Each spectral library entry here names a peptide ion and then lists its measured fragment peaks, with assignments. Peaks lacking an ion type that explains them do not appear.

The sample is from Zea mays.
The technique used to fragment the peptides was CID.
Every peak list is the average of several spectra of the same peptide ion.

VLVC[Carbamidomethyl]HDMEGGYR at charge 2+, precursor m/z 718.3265
185.1636 11 "a2"
213.1574 19 "b2"
312.2274 18 "b3"
444.2562 11 "a4"
452.2157 17 "y4"
472.2415 26 "b4"
482.6924 10 "y8^2"
562.7090 44 "y9^2"
563.2037 44 "y9^2 iso1"
563.2633 18 "y5-H2O"
581.2598 10 "y5"
609.3174 24 "b5"
612.2372 100 "y10^2"
668.7826 52 "y11^2"
669.2894 66 "y11^2 iso1"
694.2976 12 "y6-H2O"
712.2940 54 "y6"
724.3302 11 "b6"
827.3230 82 "y7"
964.3788 77 "y8"
1124.4167 63 "y9"
1223.4872 22 "y10"
Estimated probability: 99%

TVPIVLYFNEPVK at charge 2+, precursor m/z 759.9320
211.1380 13 "int PI"
343.2305 12 "y3"
411.2566 5 "b4"
423.2891 14 "int PIVL"
472.2699 5 "y4"
510.3203 5 "b5"
586.3119 20 "y5"
651.3552 7 "y11-NH3^2"
659.8638 100 "y11^2"
733.3799 48 "y6"
768.4560 2 "b7-H2O"
896.4403 69 "y7"
1009.5228 63 "y8"
1108.5896 57 "y9"
1221.6777 9 "y10"
1222.6794 10 "y10 iso1"
1318.7253 15 "y11"
Estimated probability: 99%

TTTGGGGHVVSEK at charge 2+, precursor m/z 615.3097
203.0983 6 "b2"
258.1380 4 "y2-H2O"
276.1481 5 "y2"
286.1332 11 "b3-H2O"
343.1551 6 "b4-H2O"
363.1804 28 "y3"
435.2196 8 "y9^2"
462.2484 28 "y4"
463.7295 24 "y10^2"
505.2478 26 "y11-H2O^2"
514.2186 3 "b7-H2O"
514.2531 93 "y11^2"
555.7705 7 "y12-H2O^2"
561.3150 21 "y5"
564.7771 38 "y12^2"
606.2953 21 "p-H2O^2"
641.2920 7 "a8"
669.2824 16 "b8"
698.3709 14 "y6"
740.3570 6 "a9"
750.3439 3 "b9-H2O"
755.3931 14 "y7"
768.3522 20 "b9"
812.4131 27 "y8"
839.4268 4 "a10"
849.4130 3 "b10-H2O"
851.4195 4 "y9-H2O"
867.4182 19 "b10"
869.4352 49 "y9"
908.4430 5 "y10-H2O"
926.4558 100 "y10"
936.4389 3 "b11-H2O"
954.4505 5 "b11"
1009.4908 8 "y11-H2O"
1027.5007 96 "y11"
1065.4844 3 "b12-H2O"
1083.4950 7 "b12"
1128.5479 4 "y12"
Estimated probability: 99%

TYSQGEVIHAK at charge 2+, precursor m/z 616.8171
209.1027 5 "int HA"
237.1190 29 "a2"
265.1172 13 "b2"
350.2123 4 "int VIH"
352.1451 6 "b3"
353.1431 2 "b3 iso1"
355.2033 14 "y3"
402.1581 4 "int SQGE"
414.1903 3 "int QGEV"
432.7225 5 "y8-NH3^2"
462.1871 3 "b4-H2O"
468.2911 13 "y4"
469.2867 4 "y4 iso1"
484.7531 11 "y9^2"
537.2274 2 "b5"
566.2799 7 "y10^2"
567.3566 7 "y5"
568.3512 5 "y5 iso1"
607.8053 9 "p-H2O^2"
666.2615 3 "b6"
696.3937 11 "y6"
747.3121 4 "b7-H2O"
753.4131 74 "y7"
765.3389 3 "b7"
860.4006 4 "b8-H2O"
863.4656 6 "y8-H2O"
864.4474 18 "y8-NH3"
881.4728 25 "y8"
950.4929 5 "y9-H2O"
951.4825 6 "y9-NH3"
968.5026 100 "y9"
997.4541 3 "b9-H2O"
1015.4687 2 "b9"
1131.5675 2 "y10"
Estimated probability: 99%